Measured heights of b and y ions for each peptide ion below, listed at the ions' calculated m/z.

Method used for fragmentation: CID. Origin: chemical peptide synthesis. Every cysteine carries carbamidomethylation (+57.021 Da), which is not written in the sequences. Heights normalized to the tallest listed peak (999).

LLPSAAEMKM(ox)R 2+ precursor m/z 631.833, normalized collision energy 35
426.707 20 y7^2
518.749 999 y9^2
575.291 30 y10^2
581.290 20 y4
710.332 20 y5
781.370 30 y6
852.407 20 y7
939.439 10 y8
1036.491 80 y9

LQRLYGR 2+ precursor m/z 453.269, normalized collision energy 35
175.119 255 y1
232.140 204 y2
242.150 214 b2
254.648 10 y4^2
332.698 245 y5^2
337.703 31 b5^2
366.214 51 b6^2
395.204 479 y3
396.727 275 y6^2
398.251 347 b3
508.288 999 y4
511.335 153 b4
664.389 51 y5
674.398 326 b5
731.420 500 b6
792.448 10 y6

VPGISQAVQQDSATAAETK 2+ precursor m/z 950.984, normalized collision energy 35
367.234 54 b4
377.203 81 y3
447.214 13 y9^2
448.240 230 y4
454.266 81 b5
511.243 40 y10^2
519.277 162 y5
575.273 40 y11^2
582.325 122 b6
620.325 216 y6
624.807 27 y12^2
653.362 391 b7
660.326 216 y13^2
691.362 189 y7
724.355 108 y14^2
752.430 432 b8
767.871 54 y15^2
778.394 526 y8
824.413 54 y16^2
852.924 95 y17^2
880.489 243 b9
893.421 459 y9
901.450 999 y18^2
1008.547 283 b10
1021.480 364 y10
1123.574 351 b11
1149.538 891 y11
1210.606 67 b12
1248.607 945 y12
1281.643 216 b13
1319.644 648 y13
1382.691 67 b14
1447.702 230 y14
1453.728 95 b15
1524.765 122 b16
1534.734 594 y15
1653.808 203 b17
1704.840 54 y17
1754.856 40 b18

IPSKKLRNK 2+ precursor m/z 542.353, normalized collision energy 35
211.144 40 b2
261.156 20 y2
298.176 20 b3
393.769 60 y6^2
412.279 60 b7^2
417.257 50 y3
426.271 60 b4
437.285 210 y7^2
469.301 160 b8^2
485.811 999 y8^2
530.341 190 y4
554.366 30 b5
658.436 230 y5
667.450 20 b6
786.531 70 y6
823.551 40 b7
873.563 140 y7
937.594 20 b8
970.616 20 y8

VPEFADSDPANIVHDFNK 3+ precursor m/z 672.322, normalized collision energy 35
326.171 75 b3
330.659 50 y5^2
380.193 50 y6^2
408.224 100 y3
436.735 50 y7^2
473.239 50 b4
493.756 75 y8^2
523.251 100 y4
544.277 100 b5
577.801 999 y10^2
635.315 150 y11^2
659.304 100 b6
660.310 250 y5
678.831 100 y12^2
736.344 375 y13^2
746.336 75 b7
759.378 400 y6
771.863 600 y14^2
804.370 150 b15^2
845.397 850 y15^2
861.362 675 b8
872.462 100 y7
877.905 75 b16^2
909.918 825 y16^2
934.926 100 b17^2
958.415 225 b9
986.505 125 y8
1029.452 75 b10
1143.495 125 b11
1154.595 125 y10

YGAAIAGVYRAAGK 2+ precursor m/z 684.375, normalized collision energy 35
204.134 20 y2
221.092 70 b2
275.171 20 y3
292.129 140 b3
346.208 30 y4
363.166 160 b4
411.235 10 y8^2
446.754 30 y9^2
476.250 80 b5
502.310 130 y5
503.296 70 y10^2
538.814 90 y11^2
547.287 70 b6
574.333 90 y12^2
602.844 80 y13^2
604.309 20 b7
665.373 250 y6
703.377 20 b8
764.441 170 y7
821.463 719 y8
866.441 10 b9
892.500 999 y9
1005.584 210 y10
1022.542 50 b10
1076.621 50 y11
1093.579 40 b11
1164.616 120 b12
1221.637 40 b13

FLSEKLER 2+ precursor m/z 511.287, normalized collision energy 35
175.119 70 y1
261.160 160 b2
273.174 30 y4^2
303.168 20 b5^2
304.162 50 y2
348.192 50 b3
381.211 739 y6^2
417.246 190 y3
437.753 280 y7^2
477.234 20 b4
545.341 220 y4
605.329 20 b5
674.383 130 y5
718.413 30 b6
761.415 999 y6
847.456 70 b7
874.499 20 y7

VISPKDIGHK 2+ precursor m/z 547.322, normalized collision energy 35
213.160 104 b2
300.192 91 b3
341.193 52 y3
349.203 39 y6^2
377.229 39 b7^2
397.730 143 y7^2
441.246 999 y8^2
454.277 428 y4
474.269 78 b9^2
497.788 117 y9^2
525.340 13 b5
569.304 39 y5
640.366 389 b6
697.399 26 y6
753.451 52 b7
794.452 311 y7
810.472 39 b8
881.484 441 y8
947.531 143 b9

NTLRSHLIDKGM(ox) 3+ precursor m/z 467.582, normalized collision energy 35
166.053 10 y1
216.098 60 b2
223.075 50 y2
290.144 20 y5^2
329.182 30 b3
346.686 350 y6^2
351.170 80 y3
355.191 619 b6^2
411.733 579 b7^2
415.215 30 y7^2
458.731 110 y8^2
466.197 20 y4
485.283 40 b4
525.788 60 b9^2
536.782 140 y9^2
572.315 70 b5
579.281 999 y5
589.836 80 b10^2
593.324 589 y10^2
618.346 60 b11^2
643.848 140 y11^2
692.365 440 y6
709.374 470 b6
822.458 30 b7